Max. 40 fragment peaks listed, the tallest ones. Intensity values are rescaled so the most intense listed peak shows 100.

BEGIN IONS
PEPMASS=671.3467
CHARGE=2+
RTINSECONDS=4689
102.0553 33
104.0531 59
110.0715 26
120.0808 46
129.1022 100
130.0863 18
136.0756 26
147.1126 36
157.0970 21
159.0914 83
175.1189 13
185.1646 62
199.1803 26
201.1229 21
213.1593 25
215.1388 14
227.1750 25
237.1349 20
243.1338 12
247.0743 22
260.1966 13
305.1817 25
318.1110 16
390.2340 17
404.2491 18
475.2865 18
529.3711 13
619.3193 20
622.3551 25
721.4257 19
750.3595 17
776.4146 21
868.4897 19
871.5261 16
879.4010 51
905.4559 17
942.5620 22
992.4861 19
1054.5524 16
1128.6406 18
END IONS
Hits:
1. GVMDAFVFAVGTK (0.99)
Mods: none | Molecular formula: C62H96N14O17S | Calculated monoisotopic mass: 1340.6799 Da | Error: -0.8 ppm | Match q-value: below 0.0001
Explained peaks: a2 = 129.1022, imm M = 104.0531, imm F = 120.0808, y1 = 147.1126, y3 = 305.1817, y6 = 622.3551, b2 = 157.0970, y7 = 721.4257, y8 = 868.4897, y1-NH3 = 130.0863, y4 = 404.2491, y5 = 475.2865, int. MDA = 318.1110, y10 = 1054.5524

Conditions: Material from Drosophila melanogaster was analysed. Enzyme used for proteolysis: trypsin. MS2 spectra: HCD, acquired on Q Exactive.